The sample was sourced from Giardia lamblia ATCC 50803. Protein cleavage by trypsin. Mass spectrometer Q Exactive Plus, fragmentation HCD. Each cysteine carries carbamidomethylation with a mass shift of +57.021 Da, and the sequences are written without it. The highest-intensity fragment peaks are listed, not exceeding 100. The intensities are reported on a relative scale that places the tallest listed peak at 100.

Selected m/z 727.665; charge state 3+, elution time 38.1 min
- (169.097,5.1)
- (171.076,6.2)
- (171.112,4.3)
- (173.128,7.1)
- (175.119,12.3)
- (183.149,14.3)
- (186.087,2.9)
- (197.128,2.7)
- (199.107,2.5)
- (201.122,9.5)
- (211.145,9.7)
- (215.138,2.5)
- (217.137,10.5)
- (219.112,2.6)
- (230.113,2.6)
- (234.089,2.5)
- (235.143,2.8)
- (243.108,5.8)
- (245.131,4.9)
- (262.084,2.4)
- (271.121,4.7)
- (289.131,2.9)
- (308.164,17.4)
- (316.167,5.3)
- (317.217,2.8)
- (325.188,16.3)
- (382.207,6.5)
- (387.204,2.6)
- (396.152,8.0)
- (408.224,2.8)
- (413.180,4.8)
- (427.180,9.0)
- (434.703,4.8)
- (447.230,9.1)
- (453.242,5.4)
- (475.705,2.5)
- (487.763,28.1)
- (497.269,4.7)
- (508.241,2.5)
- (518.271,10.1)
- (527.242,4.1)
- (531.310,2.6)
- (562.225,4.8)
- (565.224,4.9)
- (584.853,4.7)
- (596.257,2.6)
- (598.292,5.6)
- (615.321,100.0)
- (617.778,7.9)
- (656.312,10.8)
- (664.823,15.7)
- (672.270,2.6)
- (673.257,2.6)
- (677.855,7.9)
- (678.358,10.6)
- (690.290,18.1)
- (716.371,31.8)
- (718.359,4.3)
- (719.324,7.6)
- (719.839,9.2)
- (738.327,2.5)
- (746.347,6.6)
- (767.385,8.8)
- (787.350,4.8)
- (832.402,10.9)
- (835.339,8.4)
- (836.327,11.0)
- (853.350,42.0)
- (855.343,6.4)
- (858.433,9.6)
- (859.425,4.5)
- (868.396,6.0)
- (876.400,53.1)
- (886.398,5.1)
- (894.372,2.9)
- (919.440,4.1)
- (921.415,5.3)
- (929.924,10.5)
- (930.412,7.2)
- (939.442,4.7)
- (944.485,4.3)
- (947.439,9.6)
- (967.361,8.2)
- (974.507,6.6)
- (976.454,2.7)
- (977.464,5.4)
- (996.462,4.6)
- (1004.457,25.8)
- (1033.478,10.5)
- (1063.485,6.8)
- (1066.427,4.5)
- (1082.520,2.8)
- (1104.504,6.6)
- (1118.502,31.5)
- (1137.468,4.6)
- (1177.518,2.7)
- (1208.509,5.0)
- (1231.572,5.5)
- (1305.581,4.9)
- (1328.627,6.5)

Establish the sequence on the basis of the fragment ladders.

Neutral mass 2179.973 Da (precursor m/z 727.665, 3+).

Reading from the C-terminal end, the y series starts at water plus a proton (19.018):
y1 175.119: +156.101 = R
y? 447.230: +272.111 = a gap of unknown composition
y? 518.271: +71.041 = A
y? 615.321: +97.050 = P
y? 716.371: +101.050 = T
y? 876.400: +160.029 = C(+57.02)
y? 947.439: +71.039 = A
y? 1004.457: +57.018 = G
y? 1118.502: +114.045 = N
y? 1231.572: +113.070 = L/I
y? 1328.627: +97.055 = P
From the final y ion to the full peptide (MH+): 852.35 = a gap of unknown composition

b series (read from the N-terminus; start 1.007, a proton):
b2 289.131: +288.124 = a gap that could be C(+57.02) + K
b? 562.225: +273.094 = a gap that could be S + W
b? 690.290: +128.065 = Q
b? 853.350: +163.060 = Y
b? 1063.485: +210.135 = a gap that could be L/I + P
b? 1177.518: +114.033 = N
b? 1305.581: +128.063 = a gap that could be Q, or A + G

Partial sequence: [gap 288.124][gap 273.094]QYPLNGACTPA[gap 272.111]R. Mass does not tell L from I, so L stands for either.

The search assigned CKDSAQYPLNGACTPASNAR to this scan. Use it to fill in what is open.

288.124: C[+57.0215]K, 288.126 by calculation
273.094: DSA, 273.096 by calculation
272.111: SNA, 272.112 by calculation
Its calculated mass is 2179.974 Da, and the precursor gives 2179.973.

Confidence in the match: near certain, 99%
Peak assignments:
169.097	int. PA
171.112	int. TP-CO
175.119	y1
183.149	int. PL-CO
186.087	int. NA
199.107	int. TP
211.145	int. PL
234.089	int. CT-CO
243.108	int. NGA
262.084	int. CT
271.121	b2-H2O
289.131	b2
308.164	y6++
325.188	int. PLN
382.207	int. PLNG
427.180	b7++
447.230	y4
453.242	int. PLNGA
475.705	b8++
518.271	y5
562.225	b5
598.292	y6-NH3
615.321	y6
617.778	b11++
656.312	y13-NH3++
664.823	y13++
672.270	b6-H2O
673.257	b6-NH3
690.290	b6
716.371	y7
746.347	y14++
835.339	b7-H2O
836.327	b7-NH3
853.350	b7
876.400	y8
930.412	y9-NH3
947.439	y9
1004.457	y10
1063.485	b9
1118.502	y11
1177.518	b10
1231.572	y12
1305.581	b12
1328.627	y13